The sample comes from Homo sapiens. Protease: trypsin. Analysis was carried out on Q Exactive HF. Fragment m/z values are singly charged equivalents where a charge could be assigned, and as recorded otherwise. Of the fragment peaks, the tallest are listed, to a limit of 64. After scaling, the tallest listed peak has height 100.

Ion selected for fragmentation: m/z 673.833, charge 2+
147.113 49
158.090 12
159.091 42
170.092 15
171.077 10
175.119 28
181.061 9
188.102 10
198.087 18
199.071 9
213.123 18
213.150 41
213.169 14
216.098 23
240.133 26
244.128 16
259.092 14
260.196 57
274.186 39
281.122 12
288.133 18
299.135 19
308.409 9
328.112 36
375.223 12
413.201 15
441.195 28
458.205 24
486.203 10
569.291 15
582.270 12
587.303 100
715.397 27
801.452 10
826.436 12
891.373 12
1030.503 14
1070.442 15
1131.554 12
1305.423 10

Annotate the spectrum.
147.11 [y1], 260.20 [y2], 375.22 [y3], 587.30 [y5], 715.40 [y6], 216.10 [b2], 569.29 [y5-H2O], 826.44 [y7-H2O], 198.09 [b2-H2O], 199.07 [b2-NH3], 299.14 [b3-H2O], 1070.44 [b9-NH3], 188.10 [a2], 288.13 [int(TW)], 328.11 [int(PDD)], 441.20 [int(PDDL)], 159.09 [immonium W]

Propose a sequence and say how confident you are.
#1 QSTWEKPDDLK (0.99)

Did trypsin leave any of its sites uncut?
No missed sites.